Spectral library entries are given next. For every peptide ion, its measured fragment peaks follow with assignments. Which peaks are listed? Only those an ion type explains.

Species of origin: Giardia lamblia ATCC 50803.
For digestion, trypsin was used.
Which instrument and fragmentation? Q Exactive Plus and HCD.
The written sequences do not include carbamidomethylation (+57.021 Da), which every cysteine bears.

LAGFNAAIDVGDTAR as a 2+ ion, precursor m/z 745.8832
120.081,67 Imm-F;
157.133,33 a2;
175.119,30 y1;
177.102,14 int. GF-CO;
185.128,44 b2;
186.087,11 int. NA;
201.123,47 int. ID-CO;
205.098,12 int. GF;
217.081,10 int. DT;
229.117,15 int. ID;
242.150,46 b3;
262.117,11 int. FN;
319.140,14 int. GFN;
347.203,30 y3;
390.177,16 int. AGFN;
486.236,25 b5-NH3;
519.253,28 y5;
557.270,18 b6-NH3;
600.312,10 y6-H2O;
618.320,55 y6;
628.312,11 b7-NH3;
733.343,70 y7;
846.431,75 y8;
917.468,100 y9;
988.506,51 y10;
1102.549,60 y11;
1306.649,18 y13
Probability: 0.99

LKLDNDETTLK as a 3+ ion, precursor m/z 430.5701
102.055,34 Imm-E;
129.102,100 y1-H2O;
130.086,25 y1-NH3;
147.113,47 y1;
242.186,13 b2;
260.197,26 y2;
350.186,6 b6(2+);
361.244,16 y3;
462.293,37 y4;
470.296,7 b4;
573.324,9 y5-H2O;
580.301,5 y10-NH3(2+);
588.809,6 y10(2+);
591.335,13 y5;
699.370,8 b6;
706.362,6 y6
Probability: 0.99

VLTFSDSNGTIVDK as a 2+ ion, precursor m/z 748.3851
120.081,36 Imm-F;
129.102,7 y1-H2O;
130.086,5 y1-NH3;
147.113,14 y1;
185.165,100 a2;
187.143,4 int. LT-CO;
207.112,4 int. FS-CO;
213.160,79 b2;
215.139,11 int. LT;
221.128,61 int. TF-CO;
231.113,3 int. TF-H2O;
235.107,5 int. FS;
249.123,21 int. TF;
262.139,30 y2;
296.197,27 b3-H2O;
314.207,30 b3;
361.208,24 y3;
443.267,6 b4-H2O;
474.293,14 y4;
575.339,4 y5;
591.786,5 y11(2+);
632.360,12 y6;
689.846,6 y13-H2O(2+);
739.379,7 p-H2O(2+);
746.408,8 y7;
833.436,23 y8;
948.464,28 y9;
1004.462,3 b10-H2O;
1017.481,6 y10-H2O;
1035.495,78 y10;
1165.541,3 y11-NH3;
1182.564,33 y11;
1265.605,5 y12-H2O;
1266.594,5 y12-NH3;
1283.611,48 y12
Probability: 0.99

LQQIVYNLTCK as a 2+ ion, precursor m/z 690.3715
101.071,47 Imm-Q;
129.102,60 y1-H2O;
130.086,17 y1-NH3;
133.043,20 Imm-C(cam);
136.076,71 Imm-Y;
147.113,38 y1;
214.155,21 a2;
225.123,46 b2-NH3;
242.150,100 b2;
307.143,45 y2;
353.182,18 b3-NH3;
370.208,43 b3;
408.189,26 y3;
521.276,18 y4;
560.797,17 y9-H2O(2+);
624.823,14 y10-H2O(2+);
635.320,21 y5;
798.381,51 y6;
897.448,45 y7;
1010.535,32 y8;
1121.567,27 y9-NH3;
1138.592,35 y9
Probability: 0.99

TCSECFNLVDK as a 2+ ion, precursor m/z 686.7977
102.055,19 Imm-E;
120.081,64 Imm-F;
129.102,100 y1-H2O;
130.086,24 y1-NH3;
133.043,23 Imm-C(cam);
147.113,53 y1;
234.090,16 a2;
244.129,14 y2-H2O;
262.086,43 b2;
262.138,32 y2;
361.213,19 y3;
895.436,23 y7;
1024.476,28 y8;
1111.512,48 y9
Probability: 0.99